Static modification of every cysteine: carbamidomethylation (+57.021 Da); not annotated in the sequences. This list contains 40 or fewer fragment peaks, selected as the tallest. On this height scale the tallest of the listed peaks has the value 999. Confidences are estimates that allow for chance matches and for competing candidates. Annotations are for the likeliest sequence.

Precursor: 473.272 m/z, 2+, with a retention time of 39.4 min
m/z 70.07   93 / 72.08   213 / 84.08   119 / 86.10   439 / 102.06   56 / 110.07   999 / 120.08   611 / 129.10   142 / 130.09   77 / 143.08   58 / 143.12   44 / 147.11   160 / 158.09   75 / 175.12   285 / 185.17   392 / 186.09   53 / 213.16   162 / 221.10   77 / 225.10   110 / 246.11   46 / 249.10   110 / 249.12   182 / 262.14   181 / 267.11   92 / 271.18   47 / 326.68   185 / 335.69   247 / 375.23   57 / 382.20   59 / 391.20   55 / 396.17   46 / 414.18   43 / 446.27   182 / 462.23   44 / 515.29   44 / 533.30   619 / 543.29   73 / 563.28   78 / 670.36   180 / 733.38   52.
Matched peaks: 147.11 -> y1+ +K, 462.23 -> y5+, 563.28 -> y6+ +T, 733.38 -> y8+ +AV, 213.16 -> b2+ +VI, 129.10 -> y1-H2O+, 130.09 -> y1-NH3+, 185.17 -> a2+, 246.11 -> int TGS, 72.08 -> imm V, 84.08 -> imm K-NH3, 86.10 -> imm L/I
Top hit: VIAVTGSNGK [fairly confident]
PTMs: none; Cleavages seen: 4 of 9

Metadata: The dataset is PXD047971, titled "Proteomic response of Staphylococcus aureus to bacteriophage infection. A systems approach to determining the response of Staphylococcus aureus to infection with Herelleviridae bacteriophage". Sample species: Staphylococcus aureus. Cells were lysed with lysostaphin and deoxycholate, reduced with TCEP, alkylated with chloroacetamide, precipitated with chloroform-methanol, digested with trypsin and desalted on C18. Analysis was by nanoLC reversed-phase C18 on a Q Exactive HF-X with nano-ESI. Protease for the digest: trypsin.